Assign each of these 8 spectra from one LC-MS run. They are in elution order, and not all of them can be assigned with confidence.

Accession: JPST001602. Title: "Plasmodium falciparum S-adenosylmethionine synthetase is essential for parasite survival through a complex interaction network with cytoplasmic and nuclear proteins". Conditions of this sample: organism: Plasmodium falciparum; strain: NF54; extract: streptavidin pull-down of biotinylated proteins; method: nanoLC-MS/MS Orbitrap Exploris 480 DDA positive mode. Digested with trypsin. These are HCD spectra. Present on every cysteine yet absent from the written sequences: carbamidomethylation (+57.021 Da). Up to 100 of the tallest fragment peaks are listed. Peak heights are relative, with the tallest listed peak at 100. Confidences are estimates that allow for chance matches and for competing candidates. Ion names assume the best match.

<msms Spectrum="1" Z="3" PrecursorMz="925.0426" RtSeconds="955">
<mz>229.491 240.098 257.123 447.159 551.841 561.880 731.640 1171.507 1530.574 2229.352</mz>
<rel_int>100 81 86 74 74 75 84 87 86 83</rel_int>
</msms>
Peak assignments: 1530.574 y13, 240.098 b2
Possible identities: {"[Gln->pyro-Glu]-QQQQQQQEAYDDEDHQPEM[Oxidation]EGGR": "60%"}
Observed mass: 2772.106 Da

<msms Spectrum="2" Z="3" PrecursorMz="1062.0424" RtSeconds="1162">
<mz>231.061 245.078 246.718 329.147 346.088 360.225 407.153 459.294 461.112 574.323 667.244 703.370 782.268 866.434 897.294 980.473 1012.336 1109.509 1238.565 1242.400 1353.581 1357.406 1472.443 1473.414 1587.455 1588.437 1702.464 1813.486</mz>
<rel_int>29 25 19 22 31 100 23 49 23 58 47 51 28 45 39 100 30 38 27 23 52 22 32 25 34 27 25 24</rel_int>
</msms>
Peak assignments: 980.473 y8, 360.225 y3, 574.323 y5, 1353.581 y11, 703.370 y6, 459.294 y4, 667.244 b6, 866.434 y7, 897.294 b8, 1109.509 y9, 1587.455 b14, 1472.443 b13, 346.088 internal-DDD, 1012.336 b9, 231.061 internal-DD, 782.268 b7, 1238.565 y10, 245.078 internal-DE, 1702.464 b15, 1813.486 b16-H2O, 1242.400 b11, 1357.406 b12, 329.147 internal-DVN
Possible identities: {"NNAHDDDDDDDDDDDEDEENYEDVNVK": "99%"}
Theoretical neutral mass: 3183.0941 Da | Share of listed intensity explained: 89% | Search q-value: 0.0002 | Observed mass: 3183.105 Da | Stretches of unproven order: N1-D6, N25-K27

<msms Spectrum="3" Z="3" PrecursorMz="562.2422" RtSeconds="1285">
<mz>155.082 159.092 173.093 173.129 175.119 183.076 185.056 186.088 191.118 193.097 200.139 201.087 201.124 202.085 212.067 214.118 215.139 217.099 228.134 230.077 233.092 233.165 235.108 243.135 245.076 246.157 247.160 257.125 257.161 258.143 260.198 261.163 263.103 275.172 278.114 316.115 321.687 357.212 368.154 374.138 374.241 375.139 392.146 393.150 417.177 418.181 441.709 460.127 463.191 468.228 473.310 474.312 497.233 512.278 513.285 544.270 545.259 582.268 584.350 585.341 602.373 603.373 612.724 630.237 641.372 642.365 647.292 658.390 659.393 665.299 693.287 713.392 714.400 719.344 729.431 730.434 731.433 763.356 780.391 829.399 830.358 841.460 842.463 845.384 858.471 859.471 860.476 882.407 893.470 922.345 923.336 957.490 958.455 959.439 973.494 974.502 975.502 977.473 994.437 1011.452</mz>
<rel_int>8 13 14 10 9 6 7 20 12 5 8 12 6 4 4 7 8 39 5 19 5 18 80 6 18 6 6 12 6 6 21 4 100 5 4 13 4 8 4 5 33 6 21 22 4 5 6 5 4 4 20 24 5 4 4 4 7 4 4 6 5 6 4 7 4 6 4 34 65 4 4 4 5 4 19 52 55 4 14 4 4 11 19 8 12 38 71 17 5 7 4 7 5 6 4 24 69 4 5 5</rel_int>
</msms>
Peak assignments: 233.165 a2, 258.143 y2-NH3, 257.161 y2-H2O, 275.172 y2, 693.287 y6, 261.163 b2, 830.358 y7, 612.724 y10^2
Possible identities: {"LFTVSCM[Oxidation]HGDMDQK": "85%"}
Theoretical neutral mass: 1683.7055 Da | Share of listed intensity explained: 4% | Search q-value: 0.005 | Observed mass: 1683.705 Da | Stretches of unproven order: L1-F2, T3-V4, S5-M7, G9-D12, Q13-K14
Further peaks fit a co-eluting peptide: FDEAGQVNLK/2 at m/z 560.79, with 260.198 y2, 263.103 b2, 374.241 y3, 392.146 b3, 473.310 y4, 658.390 y6, 729.431 y7, 858.471 y8, 973.494 y9

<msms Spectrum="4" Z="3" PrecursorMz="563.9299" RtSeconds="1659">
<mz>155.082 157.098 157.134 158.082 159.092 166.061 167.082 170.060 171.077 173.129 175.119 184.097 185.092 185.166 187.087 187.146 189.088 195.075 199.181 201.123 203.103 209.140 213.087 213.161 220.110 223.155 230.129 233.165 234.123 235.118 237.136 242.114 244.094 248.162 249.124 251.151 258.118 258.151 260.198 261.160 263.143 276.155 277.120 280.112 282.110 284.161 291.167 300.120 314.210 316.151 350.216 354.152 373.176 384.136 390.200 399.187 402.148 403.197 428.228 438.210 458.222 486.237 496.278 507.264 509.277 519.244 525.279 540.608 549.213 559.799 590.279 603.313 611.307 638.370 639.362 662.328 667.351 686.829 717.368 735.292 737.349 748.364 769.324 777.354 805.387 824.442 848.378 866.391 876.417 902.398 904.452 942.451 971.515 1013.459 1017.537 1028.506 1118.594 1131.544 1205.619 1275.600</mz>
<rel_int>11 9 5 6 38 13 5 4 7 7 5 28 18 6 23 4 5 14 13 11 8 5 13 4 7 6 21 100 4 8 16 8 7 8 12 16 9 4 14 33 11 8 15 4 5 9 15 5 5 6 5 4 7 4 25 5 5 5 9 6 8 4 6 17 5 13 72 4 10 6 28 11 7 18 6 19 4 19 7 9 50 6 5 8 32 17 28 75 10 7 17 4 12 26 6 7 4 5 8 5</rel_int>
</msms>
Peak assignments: 525.279 y5, 159.092 imm W, 686.829 y12^2, 638.370 y6, 824.442 y7, 507.264 y5-H2O, 291.167 y3, 213.087 b2-H2O, 971.515 y8, 263.143 y5^2, 549.213 internal-PGSCF, 735.292 internal-PGSCFW, 428.228 y4, 242.114 internal-SPG, 458.222 y12^3, 203.103 a2, 300.120 b3-H2O, 1131.544 y9, 402.148 internal-PGSC, 1275.600 y11
Possible identities: {"ETSPGSCFWLPHGSK": "99%"}
Theoretical neutral mass: 1688.7617 Da | Share of listed intensity explained: 23% | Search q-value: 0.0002 | Observed mass: 1688.768 Da | Stretches of unproven order: E1-S3, G5-S6, G13-K15
Further peaks fit a co-eluting peptide: LFEFAENEK/2 at m/z 563.78, with 261.160 b2, 276.155 y2, 390.200 y3, 519.244 y4, 590.279 y5, 737.349 b6, 866.391 y7, 1013.459 y8

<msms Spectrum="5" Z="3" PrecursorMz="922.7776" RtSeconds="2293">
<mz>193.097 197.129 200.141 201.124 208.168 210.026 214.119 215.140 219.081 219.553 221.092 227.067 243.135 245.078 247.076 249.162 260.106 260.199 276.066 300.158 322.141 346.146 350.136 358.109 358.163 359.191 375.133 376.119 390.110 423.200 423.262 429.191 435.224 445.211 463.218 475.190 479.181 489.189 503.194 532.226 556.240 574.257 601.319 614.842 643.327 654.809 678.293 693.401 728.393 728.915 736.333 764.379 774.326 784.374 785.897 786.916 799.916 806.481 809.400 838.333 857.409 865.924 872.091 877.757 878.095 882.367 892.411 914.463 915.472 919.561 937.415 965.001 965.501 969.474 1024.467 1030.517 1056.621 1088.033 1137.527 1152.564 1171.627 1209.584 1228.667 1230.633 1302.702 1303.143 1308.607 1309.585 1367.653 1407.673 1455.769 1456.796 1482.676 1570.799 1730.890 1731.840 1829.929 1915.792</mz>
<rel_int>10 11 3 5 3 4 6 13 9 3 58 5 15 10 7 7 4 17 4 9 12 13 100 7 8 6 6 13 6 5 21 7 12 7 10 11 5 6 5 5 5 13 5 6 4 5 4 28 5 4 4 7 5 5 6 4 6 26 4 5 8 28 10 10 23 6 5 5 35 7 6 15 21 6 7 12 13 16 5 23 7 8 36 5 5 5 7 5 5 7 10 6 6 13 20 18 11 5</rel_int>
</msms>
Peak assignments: 350.136 b3, 221.092 b2, 1228.667 y11, 915.472 y16^2, 865.924 y15^2, 693.401 y6, 806.481 y7, 1152.564 y20^2, 965.501 y17^2 M+1, 423.262 y3, 260.199 y2, 1088.033 y19^2, 965.001 y17^2, 243.135 internal-EI, 215.140 internal-EI-CO, 1056.621 y9, 376.119 internal-EDM, 574.257 b5-H2O, 346.146 internal-DMV, 1570.799 y14, 1030.517 y18^2, 435.224 a4, 322.141 a3, 1829.929 y16, 475.190 internal-EDMV, 245.078 internal-ED, 1455.769 y13, 193.097 a2, 463.218 b4, 219.081 internal-DM-CO, 300.158 internal-GEI, 358.163 internal-IED, 857.409 y15-NH3^2, 919.561 y8, 247.076 internal-DM, 358.109 internal-EDM-H2O, 445.211 b4-H2O, 1171.627 y10, 214.119 internal-NV, 375.133 internal-VCD, 937.415 b8, 390.110 internal-CDN, 614.842 y11^2, 503.194 internal-CDNI, 838.333 b7, 423.200 internal-IGDH, 227.067 internal-ED-H2O, 728.393 y13^2, 260.106 internal-VC, 276.066 internal-CD
Possible identities: {"YGEIEDMVVCDNIGDHIIGNVYIK": "99%"}
Theoretical neutral mass: 2765.3041 Da | Share of listed intensity explained: 71% | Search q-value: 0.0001 | Observed mass: 2765.311 Da | Stretches of unproven order: Y1-G2, N12-I13, G19-V21, I23-K24

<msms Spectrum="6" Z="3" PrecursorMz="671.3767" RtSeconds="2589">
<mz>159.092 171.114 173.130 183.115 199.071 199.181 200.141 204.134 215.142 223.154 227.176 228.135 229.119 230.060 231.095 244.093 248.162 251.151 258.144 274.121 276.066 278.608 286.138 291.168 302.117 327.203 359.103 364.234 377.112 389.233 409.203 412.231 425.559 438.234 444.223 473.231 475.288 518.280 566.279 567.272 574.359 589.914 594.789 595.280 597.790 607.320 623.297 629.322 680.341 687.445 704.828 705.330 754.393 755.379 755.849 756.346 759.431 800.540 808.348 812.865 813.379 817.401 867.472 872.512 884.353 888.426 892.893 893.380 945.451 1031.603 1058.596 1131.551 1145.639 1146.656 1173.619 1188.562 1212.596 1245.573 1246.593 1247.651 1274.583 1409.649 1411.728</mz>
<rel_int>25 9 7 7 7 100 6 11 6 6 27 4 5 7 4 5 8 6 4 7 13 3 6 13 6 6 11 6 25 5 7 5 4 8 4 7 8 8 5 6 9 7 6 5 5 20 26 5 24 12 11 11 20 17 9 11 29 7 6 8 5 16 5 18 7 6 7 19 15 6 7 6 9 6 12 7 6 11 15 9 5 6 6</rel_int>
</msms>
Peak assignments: 754.393 b6, 607.320 b5, 687.445 y6, 1145.639 y10, 574.359 y5, 248.162 y2, 475.288 y4, 800.540 y7, 1212.596 b10, 223.154 a2, 251.151 b2, 364.234 b3, 597.790 b10-H2O^2, 867.472 b7
Possible identities: {"HIIENFLDTELLVNITK": "90%"}
Theoretical neutral mass: 2011.0990 Da | Share of listed intensity explained: 15% | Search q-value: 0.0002 | Observed mass: 2011.108 Da | Stretches of unproven order: H1-I2, E4-N5, D8-E10, N14-I15, T16-K17
Further peaks fit a co-eluting peptide: IICDTYGGWGAHGGGAFSGK/3 at m/z 670.98, with 204.134 y2, 227.176 b2, 291.168 y3, 438.234 y4, 680.341 y8, 817.401 y9, 1188.562 y13, 1245.573 y14

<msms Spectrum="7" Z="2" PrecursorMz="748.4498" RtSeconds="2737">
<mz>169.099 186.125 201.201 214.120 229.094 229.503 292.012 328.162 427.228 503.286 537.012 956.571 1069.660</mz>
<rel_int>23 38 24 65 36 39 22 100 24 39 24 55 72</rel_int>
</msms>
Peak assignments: 328.162 b3, 1069.660 y9, 214.120 b2, 956.571 y8, 503.286 y4, 186.125 a2, 229.094 internal-NN, 427.228 b4
Possible identities: {"VNNVINLLINEIK": "90%"}
Theoretical neutral mass: 1494.8770 Da | Share of listed intensity explained: 76% | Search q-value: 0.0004 | Observed mass: 1494.885 Da | Stretches of unproven order: V1-N2, N6-I9, N10-K13

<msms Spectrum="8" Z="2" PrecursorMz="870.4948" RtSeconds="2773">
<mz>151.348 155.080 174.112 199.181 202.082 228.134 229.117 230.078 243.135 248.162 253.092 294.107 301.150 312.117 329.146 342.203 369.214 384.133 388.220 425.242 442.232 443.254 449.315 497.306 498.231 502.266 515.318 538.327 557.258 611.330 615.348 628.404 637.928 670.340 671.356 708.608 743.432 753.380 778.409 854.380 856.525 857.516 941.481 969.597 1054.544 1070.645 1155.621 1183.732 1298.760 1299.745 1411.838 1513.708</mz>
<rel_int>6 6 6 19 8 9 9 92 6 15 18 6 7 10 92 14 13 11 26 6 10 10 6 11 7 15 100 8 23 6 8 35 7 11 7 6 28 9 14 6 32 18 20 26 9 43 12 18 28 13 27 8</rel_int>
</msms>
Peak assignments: 515.318 y5, 230.078 b2, 329.146 b3, 1070.645 y10, 628.404 y6, 856.525 y8, 743.432 y7, 1298.760 y12, 1411.838 y13, 969.597 y9, 557.258 b5, 1183.732 y11, 248.162 y2, 369.214 internal-PGLT, 670.340 b6, 497.306 y5-H2O, 312.117 b3-NH3, 443.254 internal-LDLT, 442.232 b4, 753.380 b7-H2O, 229.117 internal-LD, 202.082 a2, 301.150 a3, 155.080 internal-PG
Possible identities: {"NDVLDLTLIDLPGLTK": "99%"}
Theoretical neutral mass: 1738.9717 Da | Share of listed intensity explained: 69% | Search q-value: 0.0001 | Observed mass: 1738.975 Da | Stretches of unproven order: N1-D2, P12-L14, T15-K16
Further peaks fit a co-eluting peptide: LLDNETLYYLNPSGK/2 at m/z 870.45, with 342.203 b3, 388.220 y4, 502.266 y5, 615.348 y6, 778.409 y7, 941.481 y8